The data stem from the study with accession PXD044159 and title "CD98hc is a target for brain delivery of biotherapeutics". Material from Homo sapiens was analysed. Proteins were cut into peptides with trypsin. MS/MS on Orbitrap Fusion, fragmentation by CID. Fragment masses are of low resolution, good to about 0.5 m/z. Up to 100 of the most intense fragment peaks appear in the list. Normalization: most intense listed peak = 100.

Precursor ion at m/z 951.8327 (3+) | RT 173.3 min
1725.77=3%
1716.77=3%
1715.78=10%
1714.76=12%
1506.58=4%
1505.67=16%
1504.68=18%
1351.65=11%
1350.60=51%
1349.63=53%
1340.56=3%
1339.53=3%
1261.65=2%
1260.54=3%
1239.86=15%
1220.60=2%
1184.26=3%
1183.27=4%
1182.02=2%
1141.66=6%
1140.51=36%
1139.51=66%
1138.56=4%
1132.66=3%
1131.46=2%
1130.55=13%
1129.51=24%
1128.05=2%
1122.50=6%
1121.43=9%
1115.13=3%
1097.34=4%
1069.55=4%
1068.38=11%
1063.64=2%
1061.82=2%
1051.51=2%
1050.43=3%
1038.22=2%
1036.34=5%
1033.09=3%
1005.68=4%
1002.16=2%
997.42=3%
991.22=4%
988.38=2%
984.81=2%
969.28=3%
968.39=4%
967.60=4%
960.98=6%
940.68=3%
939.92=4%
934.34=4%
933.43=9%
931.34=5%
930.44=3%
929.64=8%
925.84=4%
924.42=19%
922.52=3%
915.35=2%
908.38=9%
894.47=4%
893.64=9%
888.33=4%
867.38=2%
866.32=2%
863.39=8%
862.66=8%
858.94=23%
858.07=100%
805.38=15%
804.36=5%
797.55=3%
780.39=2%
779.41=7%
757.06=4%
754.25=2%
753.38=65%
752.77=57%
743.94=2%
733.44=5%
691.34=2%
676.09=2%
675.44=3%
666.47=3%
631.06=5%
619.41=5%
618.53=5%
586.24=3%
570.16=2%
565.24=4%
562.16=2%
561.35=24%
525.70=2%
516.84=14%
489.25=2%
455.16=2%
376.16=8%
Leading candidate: (tmt)-SYWLSTTAPLPM(ox)MPVAEDEIK(tmt)
Confidence: more likely than not
Lower-ranked matches: (tmt)-SYWLSTTAPLP(ox)MMPVAEDEIK(tmt), less likely
Species: Homo sapiens
Matched peaks, assuming the first: 376.16 = y1, 489.25 = y2, 516.84 = y7++, 565.24 = y8++, 675.44 = b10++, 733.44 = y4, 753.38 = y11++, 779.41 = b4, 780.39 = b4 isotope, 858.07 = y13++, 863.39 = b13++, 866.32 = b5, 893.64 = y14++, 933.43 = y6, 934.34 = y6 isotope, 960.98 = b15++, 1050.43 = b7-H2O, 1068.38 = b7, 1069.55 = b7 isotope, 1121.43 = b8-H2O, 1122.50 = b8-H2O isotope, 1129.51 = y8, 1130.55 = y8 isotope, 1139.51 = b8, 1140.51 = b8 isotope, 1239.86 = b20++, 1260.54 = y9, 1261.65 = y9 isotope, 1349.63 = b10, 1350.60 = b10 isotope, 1504.68 = y11, 1505.67 = y11 isotope, 1714.76 = y13, 1715.78 = y13 isotope